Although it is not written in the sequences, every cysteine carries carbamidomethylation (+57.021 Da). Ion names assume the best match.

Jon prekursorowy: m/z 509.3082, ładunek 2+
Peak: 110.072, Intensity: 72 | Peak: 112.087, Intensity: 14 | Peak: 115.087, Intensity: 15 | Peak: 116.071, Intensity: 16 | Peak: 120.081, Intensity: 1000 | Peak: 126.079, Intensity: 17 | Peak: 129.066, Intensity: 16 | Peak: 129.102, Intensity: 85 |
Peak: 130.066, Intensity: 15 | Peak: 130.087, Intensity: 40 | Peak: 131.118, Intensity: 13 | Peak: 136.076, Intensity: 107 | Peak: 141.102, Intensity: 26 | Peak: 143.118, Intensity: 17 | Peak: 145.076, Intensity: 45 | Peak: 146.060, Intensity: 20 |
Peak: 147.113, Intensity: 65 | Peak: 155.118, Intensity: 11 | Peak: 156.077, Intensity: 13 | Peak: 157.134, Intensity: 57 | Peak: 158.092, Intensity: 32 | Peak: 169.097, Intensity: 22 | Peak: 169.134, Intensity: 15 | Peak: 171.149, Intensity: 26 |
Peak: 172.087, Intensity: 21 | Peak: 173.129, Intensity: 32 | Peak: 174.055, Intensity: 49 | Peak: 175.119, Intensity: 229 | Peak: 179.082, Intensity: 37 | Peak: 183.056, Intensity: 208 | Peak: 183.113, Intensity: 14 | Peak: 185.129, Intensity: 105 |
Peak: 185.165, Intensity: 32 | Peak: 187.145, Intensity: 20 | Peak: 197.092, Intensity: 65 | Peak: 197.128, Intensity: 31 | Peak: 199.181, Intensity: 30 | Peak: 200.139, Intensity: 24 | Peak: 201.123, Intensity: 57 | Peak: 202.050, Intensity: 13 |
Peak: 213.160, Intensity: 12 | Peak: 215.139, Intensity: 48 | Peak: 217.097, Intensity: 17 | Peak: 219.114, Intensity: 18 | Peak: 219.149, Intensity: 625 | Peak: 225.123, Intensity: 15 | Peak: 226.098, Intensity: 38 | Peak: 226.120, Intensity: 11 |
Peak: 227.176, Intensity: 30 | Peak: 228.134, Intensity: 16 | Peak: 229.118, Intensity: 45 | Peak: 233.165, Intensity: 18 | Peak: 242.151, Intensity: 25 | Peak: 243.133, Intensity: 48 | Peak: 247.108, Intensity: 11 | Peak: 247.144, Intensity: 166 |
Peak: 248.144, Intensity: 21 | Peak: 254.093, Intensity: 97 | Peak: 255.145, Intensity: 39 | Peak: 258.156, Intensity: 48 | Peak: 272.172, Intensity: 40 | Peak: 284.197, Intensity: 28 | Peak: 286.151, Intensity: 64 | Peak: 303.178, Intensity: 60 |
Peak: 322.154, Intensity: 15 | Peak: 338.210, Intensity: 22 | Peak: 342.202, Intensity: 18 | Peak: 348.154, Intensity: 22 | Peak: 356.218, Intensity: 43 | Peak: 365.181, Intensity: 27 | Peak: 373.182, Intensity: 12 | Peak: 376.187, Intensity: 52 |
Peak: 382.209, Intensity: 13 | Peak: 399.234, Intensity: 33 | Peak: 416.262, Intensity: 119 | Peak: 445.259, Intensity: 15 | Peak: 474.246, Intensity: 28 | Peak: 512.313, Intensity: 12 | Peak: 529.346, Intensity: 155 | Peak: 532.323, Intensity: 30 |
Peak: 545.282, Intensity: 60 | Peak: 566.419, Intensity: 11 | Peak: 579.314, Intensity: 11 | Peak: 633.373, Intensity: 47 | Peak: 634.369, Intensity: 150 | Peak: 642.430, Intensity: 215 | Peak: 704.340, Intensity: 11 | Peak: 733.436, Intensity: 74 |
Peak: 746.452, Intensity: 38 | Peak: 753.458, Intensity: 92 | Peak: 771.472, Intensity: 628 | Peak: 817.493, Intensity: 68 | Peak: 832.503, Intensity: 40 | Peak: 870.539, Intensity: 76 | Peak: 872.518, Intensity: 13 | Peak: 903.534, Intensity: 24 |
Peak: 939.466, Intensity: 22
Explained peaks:
112.087 imm(R-NH3)
120.081 imm(F)
158.092 y1-NH3
175.119 y1
199.181 int(LL-CO)
201.123 int(VE-CO)
215.139 int(EL-CO)
219.149 a2
225.123 int(EL-H2O)
227.176 int(LL)
229.118 int(VE)
242.151 int(LQ)
243.133 int(EL)
247.144 b2
286.151 y2-NH3
303.178 y2
338.210 int(ELL-H2O)
342.202 int(VEL)
356.218 int(ELL)
376.187 b3
399.234 y3-NH3
416.262 y3
529.346 y4
642.430 y5
753.458 y6-H2O
771.472 y6
870.539 y7
Ranked matches:
1) FVELLLQR | secure, 99%
Elemental formula: C48H80N12O12; Share of listed intensity explained: 61%; Measured neutral mass: 1016.602 Da; Order taken from the database: none

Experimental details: Species listed for the study: Spodoptera frugiperda and Trichoplusia ni. Recorded for this sample: strain: Sf21; material: cells; extract: tryptic peptides, high pH reversed-phase prefractionated; method: MaxQuant Andromeda peak list, HCD FTMS. Proteins were cut into peptides with trypsin. The peak lists were processed by MaxQuant, which moves fragments of known charge to their 1+ m/z.